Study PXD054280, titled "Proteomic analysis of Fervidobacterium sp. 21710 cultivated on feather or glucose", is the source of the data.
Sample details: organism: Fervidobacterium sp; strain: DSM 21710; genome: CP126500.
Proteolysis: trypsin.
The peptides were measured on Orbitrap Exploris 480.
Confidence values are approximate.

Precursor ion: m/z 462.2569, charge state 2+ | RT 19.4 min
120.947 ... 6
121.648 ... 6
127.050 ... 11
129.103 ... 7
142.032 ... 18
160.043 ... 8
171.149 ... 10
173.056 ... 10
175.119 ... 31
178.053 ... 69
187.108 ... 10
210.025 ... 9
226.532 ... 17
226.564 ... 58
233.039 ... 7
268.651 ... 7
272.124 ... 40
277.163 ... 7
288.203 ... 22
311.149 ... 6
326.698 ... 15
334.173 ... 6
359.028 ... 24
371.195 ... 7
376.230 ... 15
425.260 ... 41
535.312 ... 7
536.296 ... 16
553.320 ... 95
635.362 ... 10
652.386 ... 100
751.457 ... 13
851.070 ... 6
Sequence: GDVVQHLR
Conf.: almost certain
Chemical formula: C39H66N14O12
Explained intensity: 61%
Bond coverage: 6 of 7
Protein: EF-hand domain-containing protein (ENT78_06540, A0A7V4NFN0)
Protein positions: 401-408
Interpreted peaks: y5 at 652.386; y4 at 553.320; y3 at 425.260; b3 at 272.124; y1 at 175.119; y2 at 288.203; y4-NH3 at 536.296; y6++ at 376.230; y5++ at 326.698; y6 at 751.457; b2 at 173.056; y5-NH3 at 635.362; y4-H2O at 535.312; b4 at 371.195; y4-NH3++ at 268.651; y4++ at 277.163